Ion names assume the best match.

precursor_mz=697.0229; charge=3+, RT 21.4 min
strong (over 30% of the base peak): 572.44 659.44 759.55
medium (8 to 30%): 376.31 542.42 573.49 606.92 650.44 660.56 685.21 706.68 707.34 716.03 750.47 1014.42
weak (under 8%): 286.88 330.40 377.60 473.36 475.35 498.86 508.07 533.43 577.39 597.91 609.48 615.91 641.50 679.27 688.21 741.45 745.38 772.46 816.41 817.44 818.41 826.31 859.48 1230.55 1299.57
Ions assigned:
y1: 376.31
y2: 475.35
y3: 572.44
y3^2: 286.88
y4: 659.44
y4^2: 330.40
y5: 772.46
y6: 859.48
b5: 826.31
b7: 1014.42
b9: 1230.55
b9^2: 615.91
b11^2: 716.03
b12^2: 759.55
y4-18: 641.50
b7-18^2: 498.86
b8-18^2: 542.42
b9-18^2: 606.92
b10-18: 1299.57
b10-18^2: 650.44
b11-18^2: 706.68
b12-18^2: 750.47
y3 M+1: 573.49
y4 M+1: 660.56
Peptide call: (tmt)-DYTGC(cam)STSESLSPVK(tmt) (confident)
Mods: a TMT 6/10/11-plex tag on the N-terminus, carbamidomethylation on C5 and a TMT 6/10/11-plex tag on K15; Chemical formula: C83[13C]8H147N19[15N]2O32S; Calculated mass: 2088.0451 Da; Error: +0.9 ppm; Backbone bonds with an ion: 8 of 14; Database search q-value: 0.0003; Protein match: Myelin protein zero-like protein 1 (MPZL1, O95297); Position in protein: 199-213; Species: Homo sapiens; Order taken from the database: D1-C5, S6-T7, S8-E9

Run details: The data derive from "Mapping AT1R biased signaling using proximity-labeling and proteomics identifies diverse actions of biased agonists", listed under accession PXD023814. Organism: Homo sapiens. The sample: material: cells (streptavidin-enriched proximity-labeled proteins); genotype: doxycycline-inducible AT1R-APEX overexpression; extract: biotin-streptavidin enrichment; method: TMT multiplexed labeling, Orbitrap. Proteolysis was carried out with trypsin. Fragmentation = CID. Fragment m/z values are accurate only to about 0.5.